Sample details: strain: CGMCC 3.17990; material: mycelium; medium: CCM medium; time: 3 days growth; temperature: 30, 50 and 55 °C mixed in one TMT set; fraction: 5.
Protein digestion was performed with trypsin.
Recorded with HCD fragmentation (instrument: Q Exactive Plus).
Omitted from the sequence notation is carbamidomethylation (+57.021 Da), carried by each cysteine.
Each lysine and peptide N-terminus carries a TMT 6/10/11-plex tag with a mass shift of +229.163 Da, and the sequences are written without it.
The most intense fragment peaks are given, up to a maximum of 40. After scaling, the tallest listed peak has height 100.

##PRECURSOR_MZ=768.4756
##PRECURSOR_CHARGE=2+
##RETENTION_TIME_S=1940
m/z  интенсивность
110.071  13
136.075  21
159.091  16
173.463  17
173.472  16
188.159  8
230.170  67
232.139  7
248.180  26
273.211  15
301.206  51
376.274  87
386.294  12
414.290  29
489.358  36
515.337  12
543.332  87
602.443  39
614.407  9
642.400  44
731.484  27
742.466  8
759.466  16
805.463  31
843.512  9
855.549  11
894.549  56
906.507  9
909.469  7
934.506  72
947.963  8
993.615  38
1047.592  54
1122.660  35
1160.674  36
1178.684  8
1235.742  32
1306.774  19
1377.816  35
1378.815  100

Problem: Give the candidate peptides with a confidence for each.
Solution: ALEVYELIK
Conf.: 99%
Close rivals: none

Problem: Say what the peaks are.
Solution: y1 = 376.274; y2 = 489.358; y3 = 602.443; y4 = 731.484; y5 = 894.549; y6 = 993.615; y7 = 1122.660; y8 = 1235.742; b1 = 301.206; b2 = 414.290; b3 = 543.332; b4 = 642.400; b5 = 805.463; b6 = 934.506; b7 = 1047.592; b8 = 1160.674; a1 = 273.211; a2 = 386.294; a3 = 515.337; a4 = 614.407; a6 = 906.507; parent-18(2+) = 759.466; imm Y = 136.075; tag ion = 230.170

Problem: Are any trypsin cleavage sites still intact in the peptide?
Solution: Zero missed sites.

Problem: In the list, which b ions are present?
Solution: b1, b2, b3, b4, b5, b6, b7 and b8.

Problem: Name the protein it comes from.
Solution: Zinc finger domain-containing protein (CTHT_0030290, G0S3Q9, Chaetomium thermophilum), residues 464 to 472.

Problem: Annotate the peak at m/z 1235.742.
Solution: The peak at m/z 1235.742 belongs to y8, i.e. the last 8 residues (LEVYELIK), charge 1+.